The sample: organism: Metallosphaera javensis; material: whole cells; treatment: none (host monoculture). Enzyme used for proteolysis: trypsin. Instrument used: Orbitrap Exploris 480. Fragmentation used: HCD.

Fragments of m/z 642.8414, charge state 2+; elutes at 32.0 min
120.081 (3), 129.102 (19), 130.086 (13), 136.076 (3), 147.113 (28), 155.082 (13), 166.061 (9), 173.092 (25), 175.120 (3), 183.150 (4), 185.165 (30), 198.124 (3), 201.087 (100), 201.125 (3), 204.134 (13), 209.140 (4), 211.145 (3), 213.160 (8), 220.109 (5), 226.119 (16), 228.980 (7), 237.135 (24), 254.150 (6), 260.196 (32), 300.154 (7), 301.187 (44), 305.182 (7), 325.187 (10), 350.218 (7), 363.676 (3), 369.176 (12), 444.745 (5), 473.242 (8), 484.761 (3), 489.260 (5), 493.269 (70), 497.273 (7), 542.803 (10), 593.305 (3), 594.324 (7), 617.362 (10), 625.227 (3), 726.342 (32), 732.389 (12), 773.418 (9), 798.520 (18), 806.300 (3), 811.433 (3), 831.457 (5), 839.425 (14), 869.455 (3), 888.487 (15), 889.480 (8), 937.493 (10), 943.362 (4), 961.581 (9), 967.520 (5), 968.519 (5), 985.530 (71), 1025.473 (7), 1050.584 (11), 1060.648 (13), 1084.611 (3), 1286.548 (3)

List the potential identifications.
{"AEVPGVDKNDIK": 0.99}

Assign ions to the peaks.
* 129.102 = y1-H2O
* 130.086 = y1-NH3
* 147.113 = y1
* 155.082 = internal-PG
* 173.092 = a2
* 201.087 = b2
* 254.150 = internal-VPG
* 260.196 = y2
* 300.154 = b3
* 369.176 = internal-PGVD
* 444.745 = y8++
* 484.761 = y9-NH3++
* 493.269 = y9++
* 497.273 = internal-PGVDK
* 542.803 = y10++
* 617.362 = y5
* 732.389 = y6
* 831.457 = y7
* 967.520 = y9-H2O
* 968.519 = y9-H2O 13C
* 985.530 = y9

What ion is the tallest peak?
m/z 201.087 is b2: the first 2 residues (AE), charge 1+.

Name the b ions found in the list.
b2 and b3.